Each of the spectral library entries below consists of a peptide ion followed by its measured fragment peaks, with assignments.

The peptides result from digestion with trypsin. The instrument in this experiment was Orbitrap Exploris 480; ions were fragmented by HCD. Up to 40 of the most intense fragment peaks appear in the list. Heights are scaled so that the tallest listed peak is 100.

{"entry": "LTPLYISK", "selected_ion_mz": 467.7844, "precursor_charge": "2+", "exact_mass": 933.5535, "mz": [110.071,120.081,129.102,130.086,136.076,142.122,143.118,147.113,161.074,173.128,183.149,187.144,189.069,199.181,201.123,211.144,214.119,215.139,228.134,233.150,234.145,246.091,248.161,299.172,331.180,360.718,361.245,370.208,374.207,413.250,432.282,441.246,503.318,510.291,574.357,623.376,720.428,744.461,801.482,802.485], "height": [16,37,55,26,33,18,24,49,25,17,19,35,60,31,13,27,22,28,14,12,19,82,55,15,24,31,35,19,25,18,34,40,39,21,78,17,30,29,89,100], "assignment": ["","","y1-H2O","y1-NH3","Imm-Y","","","y1","","","","a2","","","","","","b2","","","y2","","","","","y6²⁺","","","int(PLY)","","","","","y4","","y5","y6","","",""]}
Match confidence: 0.98

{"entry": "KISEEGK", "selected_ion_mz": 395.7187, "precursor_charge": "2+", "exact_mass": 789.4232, "mz": [110.071,129.102,130.086,136.076,147.113,158.093,159.113,167.082,175.119,186.124,187.108,194.093,195.077,197.165,204.134,212.103,214.192,217.082,224.103,225.160,232.141,244.166,252.099,312.156,315.166,333.177,346.125,361.183,387.206,387.680,444.209,462.220,472.215,524.246,531.242,549.251,581.267,602.350,644.326,662.335], "height": [6,100,10,3,13,4,14,4,6,5,5,4,51,18,33,13,4,7,4,4,9,4,6,4,16,16,4,5,18,11,3,6,8,4,4,71,45,5,4,54], "assignment": ["","y1-H2O","y1-NH3","","y1","","","","","y2-H2O","y2-NH3","","","","y2","","a2","int(SE)","","b2-NH3","","","","","y3-H2O","y3","int(SEE)","","precursor-NH3²⁺","","y4-H2O","y4","","","y5-H2O","y5","","","b6","y6"]}
Match confidence: 0.99

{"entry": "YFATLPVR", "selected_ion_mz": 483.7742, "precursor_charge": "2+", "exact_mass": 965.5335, "mz": [110.071,119.049,120.081,129.102,130.086,136.076,143.118,147.113,158.092,169.133,171.113,175.119,185.164,191.118,197.128,215.139,219.113,229.155,268.166,271.177,283.144,302.150,311.139,320.160,354.214,371.240,382.176,467.297,494.774,541.345,585.371,612.381,638.398,656.355,656.408,693.377,706.352,785.466,795.427,803.477], "height": [5,2,41,6,2,96,3,2,2,4,2,15,3,3,7,4,2,3,2,2,62,2,15,2,20,18,2,6,4,2,31,2,7,2,100,2,2,2,2,24], "assignment": ["","","Imm-F","","","Imm-Y","","","y1-NH3","int(PV-CO)","","y1","","int(FA-CO)","int(PV)","int(TL)","int(FA)","","","","a2","int(FAT-H2O)","b2","int(FAT)","y3-NH3","y3","b3","y4-NH3","","","y5","","y6-H2O","","y6","","","y7-H2O","","y7"]}
Match confidence: 0.99